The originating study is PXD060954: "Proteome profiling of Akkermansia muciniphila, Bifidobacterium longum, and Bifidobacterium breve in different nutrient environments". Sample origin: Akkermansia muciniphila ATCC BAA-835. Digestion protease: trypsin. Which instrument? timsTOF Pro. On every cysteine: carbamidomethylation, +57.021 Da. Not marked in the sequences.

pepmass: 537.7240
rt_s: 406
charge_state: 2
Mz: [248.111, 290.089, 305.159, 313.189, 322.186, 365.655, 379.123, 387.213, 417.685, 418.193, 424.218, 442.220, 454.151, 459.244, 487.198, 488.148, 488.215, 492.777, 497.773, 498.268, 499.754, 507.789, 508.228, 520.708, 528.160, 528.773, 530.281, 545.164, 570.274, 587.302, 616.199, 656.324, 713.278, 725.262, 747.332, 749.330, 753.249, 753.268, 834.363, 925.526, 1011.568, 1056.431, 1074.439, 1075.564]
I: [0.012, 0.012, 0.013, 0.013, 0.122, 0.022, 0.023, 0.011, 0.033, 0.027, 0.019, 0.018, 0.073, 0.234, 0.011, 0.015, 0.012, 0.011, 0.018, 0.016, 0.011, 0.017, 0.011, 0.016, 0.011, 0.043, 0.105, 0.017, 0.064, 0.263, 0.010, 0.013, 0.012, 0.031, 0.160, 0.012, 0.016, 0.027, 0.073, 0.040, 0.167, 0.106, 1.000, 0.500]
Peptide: (pyro)-QESCGAHFR
Reliability: very high
Competing matches: n/a
Modified residues: cyclisation to pyroglutamate on the N-terminus; Elemental formula: C44H63N15O15S; Precursor error: -1.3 ppm; Protein: succinate dehydrogenase (Amuc_0985, B2UQS9); Measured neutral mass: 1073.433 Da; Order taken from the database: Q1-E2, F8-R9
Peak annotations:
* 305.159 = y2-NH3
* 322.186 = y2
* 365.655 = y6-NH3^2
* 417.685 = y7^2
* 442.220 = y3-NH3
* 459.244 = y3
* 530.281 = y4
* 545.164 = b5
* 570.274 = y5-NH3
* 587.302 = y5
* 616.199 = b6
* 747.332 = y6
* 834.363 = y7
* 1074.439 = p